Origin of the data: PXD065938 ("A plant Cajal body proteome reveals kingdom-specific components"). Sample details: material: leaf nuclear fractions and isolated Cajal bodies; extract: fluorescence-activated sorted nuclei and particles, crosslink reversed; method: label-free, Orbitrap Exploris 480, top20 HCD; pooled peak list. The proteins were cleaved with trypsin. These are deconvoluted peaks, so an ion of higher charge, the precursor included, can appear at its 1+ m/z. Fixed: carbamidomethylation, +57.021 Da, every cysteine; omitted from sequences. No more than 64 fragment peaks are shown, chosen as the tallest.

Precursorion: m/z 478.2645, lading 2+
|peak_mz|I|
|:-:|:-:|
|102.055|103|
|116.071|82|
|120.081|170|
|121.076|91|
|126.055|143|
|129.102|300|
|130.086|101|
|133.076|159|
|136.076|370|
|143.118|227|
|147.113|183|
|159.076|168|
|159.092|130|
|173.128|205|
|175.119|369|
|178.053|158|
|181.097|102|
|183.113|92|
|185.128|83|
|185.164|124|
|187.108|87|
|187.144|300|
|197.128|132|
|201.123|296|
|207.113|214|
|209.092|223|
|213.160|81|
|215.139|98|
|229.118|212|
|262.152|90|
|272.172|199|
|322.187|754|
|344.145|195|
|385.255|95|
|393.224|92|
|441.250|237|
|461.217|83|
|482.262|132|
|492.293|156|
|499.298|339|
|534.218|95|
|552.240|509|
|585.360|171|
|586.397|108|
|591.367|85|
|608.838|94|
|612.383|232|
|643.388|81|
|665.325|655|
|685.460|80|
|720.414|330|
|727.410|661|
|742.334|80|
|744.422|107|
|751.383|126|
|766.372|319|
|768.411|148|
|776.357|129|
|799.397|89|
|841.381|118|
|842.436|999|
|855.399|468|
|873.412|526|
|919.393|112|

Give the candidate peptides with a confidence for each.
1. IDDLNLPR, high

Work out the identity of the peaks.
175.119 y_1
201.123 a_2
229.118 b_2
272.172 y_2
344.145 b_3
385.255 y_3
499.298 y_4
612.383 y_5
727.410 y_6
842.436 y_7

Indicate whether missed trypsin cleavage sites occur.
None present.

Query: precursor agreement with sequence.
The calculated m/z equals 478.2640; accordingly, the error equals +1.0 ppm.

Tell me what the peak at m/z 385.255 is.
m/z 385.255 is assigned as y_3, that is, the last 3 residues (LPR), charge 1+.